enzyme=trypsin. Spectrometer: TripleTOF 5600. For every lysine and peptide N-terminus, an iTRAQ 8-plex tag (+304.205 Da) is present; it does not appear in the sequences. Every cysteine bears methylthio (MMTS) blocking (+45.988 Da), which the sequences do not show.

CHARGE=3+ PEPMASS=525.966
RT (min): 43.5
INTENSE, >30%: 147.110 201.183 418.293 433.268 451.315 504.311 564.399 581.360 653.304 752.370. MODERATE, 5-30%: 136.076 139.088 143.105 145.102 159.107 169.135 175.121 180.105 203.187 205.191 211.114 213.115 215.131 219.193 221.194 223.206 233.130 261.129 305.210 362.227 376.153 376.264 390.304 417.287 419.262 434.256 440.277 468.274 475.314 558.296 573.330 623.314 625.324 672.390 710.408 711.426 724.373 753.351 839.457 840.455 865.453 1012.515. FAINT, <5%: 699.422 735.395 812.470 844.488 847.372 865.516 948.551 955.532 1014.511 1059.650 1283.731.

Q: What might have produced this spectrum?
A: QACVLM[Oxidation]IK
Confidence: very strong, 99%
Not ruled out: n/a

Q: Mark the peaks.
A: 451.315 y1; 653.304 b3; 433.268 b1; 752.370 b4; 564.399 y2; 305.210 cleaved tag; 865.453 b5; 724.373 a4

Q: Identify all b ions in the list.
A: b1, b3, b4 and b5.

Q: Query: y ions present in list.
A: y1 and y2.

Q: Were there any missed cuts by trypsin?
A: No missed cleavages.